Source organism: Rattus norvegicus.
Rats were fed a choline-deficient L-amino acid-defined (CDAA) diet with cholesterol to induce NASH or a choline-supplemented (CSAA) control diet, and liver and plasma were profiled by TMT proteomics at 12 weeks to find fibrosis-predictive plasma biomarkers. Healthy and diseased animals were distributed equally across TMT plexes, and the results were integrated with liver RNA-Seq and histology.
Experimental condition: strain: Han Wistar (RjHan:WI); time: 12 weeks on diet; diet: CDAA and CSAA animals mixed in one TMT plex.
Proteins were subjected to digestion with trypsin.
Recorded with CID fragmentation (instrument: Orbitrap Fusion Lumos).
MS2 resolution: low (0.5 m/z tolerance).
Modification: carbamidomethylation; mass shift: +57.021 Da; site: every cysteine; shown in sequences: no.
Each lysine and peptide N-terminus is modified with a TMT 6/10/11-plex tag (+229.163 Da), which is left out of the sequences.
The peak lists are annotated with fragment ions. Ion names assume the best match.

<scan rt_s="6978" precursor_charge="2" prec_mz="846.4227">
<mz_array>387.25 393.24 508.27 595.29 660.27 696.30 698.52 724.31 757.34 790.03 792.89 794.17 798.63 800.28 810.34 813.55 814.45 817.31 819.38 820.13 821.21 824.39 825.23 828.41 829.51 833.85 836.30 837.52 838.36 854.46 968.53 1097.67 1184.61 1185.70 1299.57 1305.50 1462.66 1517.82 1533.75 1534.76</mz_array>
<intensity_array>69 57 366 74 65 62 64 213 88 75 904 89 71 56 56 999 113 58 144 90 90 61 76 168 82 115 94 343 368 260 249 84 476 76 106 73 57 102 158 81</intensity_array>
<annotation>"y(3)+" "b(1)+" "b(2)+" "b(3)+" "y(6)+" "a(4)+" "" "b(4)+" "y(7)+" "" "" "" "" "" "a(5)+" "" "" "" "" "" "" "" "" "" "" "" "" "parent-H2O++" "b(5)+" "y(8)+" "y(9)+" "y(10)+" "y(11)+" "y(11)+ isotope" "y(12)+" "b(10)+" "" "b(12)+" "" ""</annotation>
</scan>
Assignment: YDSENPPGSEVLR [99%]
Molecular formula: C70[13C]4H115N18[15N]O26; Calculated mass: 1690.8365 Da; Explained intensity: 47%; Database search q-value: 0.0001; Protein: Serum paraoxonase/arylesterase 1 (Pon1, P55159); Species: Rattus norvegicus; Specificity: one end was not made by the enzyme; Residues the ladder does not order: G8-E10, V11-L12